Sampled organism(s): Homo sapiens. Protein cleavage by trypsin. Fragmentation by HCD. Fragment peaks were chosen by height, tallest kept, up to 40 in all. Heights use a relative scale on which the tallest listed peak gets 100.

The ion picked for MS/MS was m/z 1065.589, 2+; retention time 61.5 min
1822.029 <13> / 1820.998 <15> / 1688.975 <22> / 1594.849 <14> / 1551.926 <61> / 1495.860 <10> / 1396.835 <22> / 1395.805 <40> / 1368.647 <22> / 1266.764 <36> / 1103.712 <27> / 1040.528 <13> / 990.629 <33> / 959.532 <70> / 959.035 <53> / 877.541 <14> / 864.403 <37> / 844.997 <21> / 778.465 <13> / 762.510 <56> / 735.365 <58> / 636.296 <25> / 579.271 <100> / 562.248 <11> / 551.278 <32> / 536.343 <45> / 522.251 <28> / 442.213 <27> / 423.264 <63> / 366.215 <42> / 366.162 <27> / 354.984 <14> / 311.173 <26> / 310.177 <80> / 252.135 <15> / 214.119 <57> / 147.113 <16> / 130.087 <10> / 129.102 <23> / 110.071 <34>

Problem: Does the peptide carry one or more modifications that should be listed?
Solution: Nope.

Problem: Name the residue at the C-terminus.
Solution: Lysine [K].

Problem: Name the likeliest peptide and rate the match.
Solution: VNPMHGVEYILDLLLLYK
ID confidence: confident

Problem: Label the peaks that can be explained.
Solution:
| m/z | ion |
|---|---|
| 110.071 | Imm-H |
| 129.102 | y1-H2O+ |
| 130.087 | y1-NH3+ |
| 147.113 | y1+ |
| 214.119 | b2+ |
| 310.177 | y2+ |
| 311.173 | b3+ |
| 366.162 | int(PMH) |
| 423.264 | y3+ |
| 442.213 | b4+ |
| 522.251 | int(PMHGV) |
| 536.343 | y4+ |
| 551.278 | a5+ |
| 562.248 | b5-NH3+ |
| 579.271 | b5+ |
| 636.296 | b6+ |
| 735.365 | b7+ |
| 762.510 | y6+ |
| 844.997 | y14++ |
| 864.403 | b8+ |
| 877.541 | y7+ |
| 959.035 | y16++ |
| 959.532 | y16++ isotope |
| 990.629 | y8+ |
| 1103.712 | y9+ |
| 1266.764 | y10+ |
| 1368.647 | b12+ |
| 1395.805 | y11+ |
| 1551.926 | y13+ |
| 1594.849 | b14+ |
| 1688.975 | y14+ |
| 1820.998 | b16+ |